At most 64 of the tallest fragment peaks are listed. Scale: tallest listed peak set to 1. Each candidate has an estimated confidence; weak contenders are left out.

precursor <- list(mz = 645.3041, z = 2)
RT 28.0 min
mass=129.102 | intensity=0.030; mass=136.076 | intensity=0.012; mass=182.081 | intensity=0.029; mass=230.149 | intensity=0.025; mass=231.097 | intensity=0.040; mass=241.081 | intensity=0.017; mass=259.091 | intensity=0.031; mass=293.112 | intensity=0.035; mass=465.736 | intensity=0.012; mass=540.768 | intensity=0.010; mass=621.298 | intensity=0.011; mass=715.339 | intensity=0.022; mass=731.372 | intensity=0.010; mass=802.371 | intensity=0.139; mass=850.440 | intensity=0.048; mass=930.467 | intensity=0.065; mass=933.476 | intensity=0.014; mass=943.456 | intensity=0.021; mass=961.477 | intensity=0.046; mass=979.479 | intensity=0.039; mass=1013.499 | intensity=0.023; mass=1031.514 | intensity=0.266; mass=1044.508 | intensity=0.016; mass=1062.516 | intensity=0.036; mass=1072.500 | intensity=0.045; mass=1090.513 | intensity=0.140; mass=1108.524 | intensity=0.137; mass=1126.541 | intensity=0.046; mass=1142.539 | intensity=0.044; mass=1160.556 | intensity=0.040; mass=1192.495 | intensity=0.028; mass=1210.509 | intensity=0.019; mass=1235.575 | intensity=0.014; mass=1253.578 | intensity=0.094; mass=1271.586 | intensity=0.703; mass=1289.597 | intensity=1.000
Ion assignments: y1 +Y 182.081 | y5 715.339 | y6 +S 802.371 | y7 +K 930.467 | y7(2+) 465.736 | y8 +T 1031.514 | y9 +E 1160.556 | b2 +EE 259.091 | b6 731.372 | b8 +FT 979.479 | b9 +E 1108.524 | y2-18 293.112 | y8-18 1013.499 | y9-18 1142.539 | b2-18 241.081 | b8-18 961.477 | b9-18 1090.513 | a2 231.097 | precursor 1289.597 | Imm-Y 136.076
Candidate: EETKSRFTEY [very high, 99%]
Molecular formula: C56H84N14O21
Error: +0.1 ppm
Matched intensity: 65%
Cleavages seen: 8 of 9
From protein: Protein LTV1 homolog (LTV1, Q96GA3)
Protein's organism: Homo sapiens
Observed mass: 1288.594 Da

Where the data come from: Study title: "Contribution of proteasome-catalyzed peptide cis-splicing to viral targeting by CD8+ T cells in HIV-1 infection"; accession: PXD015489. Sample organism: Homo sapiens. Sample details: strain: C8166; material: T cell line cells; treatment: HIV-1 IIIB infection; extract: HLA class I-bound peptides (W6/32 immunoprecipitation). The spectra come from peptides that were not subjected to protease digestion. For these measurements the instrument was Orbitrap Fusion Lumos.